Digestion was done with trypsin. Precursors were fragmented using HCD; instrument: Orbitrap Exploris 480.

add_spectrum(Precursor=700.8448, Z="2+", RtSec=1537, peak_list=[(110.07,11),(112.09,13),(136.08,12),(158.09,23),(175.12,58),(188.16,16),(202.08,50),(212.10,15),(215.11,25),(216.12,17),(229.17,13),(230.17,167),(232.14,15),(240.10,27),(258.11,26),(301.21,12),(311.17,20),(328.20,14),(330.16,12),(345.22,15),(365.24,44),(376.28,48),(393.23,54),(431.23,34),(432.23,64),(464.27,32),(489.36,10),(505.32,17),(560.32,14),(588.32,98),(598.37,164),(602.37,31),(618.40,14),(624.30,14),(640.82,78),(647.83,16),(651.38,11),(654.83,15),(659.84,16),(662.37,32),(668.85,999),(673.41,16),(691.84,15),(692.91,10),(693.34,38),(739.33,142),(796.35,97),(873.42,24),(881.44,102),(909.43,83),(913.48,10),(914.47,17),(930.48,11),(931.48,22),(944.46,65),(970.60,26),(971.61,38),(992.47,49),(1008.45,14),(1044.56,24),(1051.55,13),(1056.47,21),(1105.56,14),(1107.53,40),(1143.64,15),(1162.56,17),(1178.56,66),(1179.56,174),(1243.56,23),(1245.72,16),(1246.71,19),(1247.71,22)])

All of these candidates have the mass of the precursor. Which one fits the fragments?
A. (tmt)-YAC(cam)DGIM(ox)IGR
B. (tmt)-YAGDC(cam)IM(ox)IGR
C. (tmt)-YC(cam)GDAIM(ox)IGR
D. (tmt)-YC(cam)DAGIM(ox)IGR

Answer: A, (tmt)-YAC(cam)DGIM(ox)IGR. Matching b and y ions: 12 for A, 9 for B, 8 for C and 10 for D.

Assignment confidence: confident, 99%
Peak assignments: {"imm R-NH3": 112.09, "imm Y": 136.08, "y1-NH3": 158.09, "y1": 175.12, "y2-NH3": 215.11, "tag ion": 230.17, "y2": 232.14, "y3-NH3": 328.20, "y3": 345.22, "a1": 365.24, "b1": 393.23, "b2": 464.27, "y5-NH3": 588.32, "y6-CH4SO": 598.37, "b3": 624.30, "y6": 662.37, "precursor-CH4SO^2": 668.85, "precursor-H2O^2": 691.84, "b4": 739.33, "b5": 796.35, "y8-CH4SO": 873.42, "a6": 881.44, "b6": 909.43, "y9-CH4SO": 944.46, "b7-CH4SO": 992.47, "y9": 1008.45, "b7": 1056.47, "b8-CH4SO": 1105.56}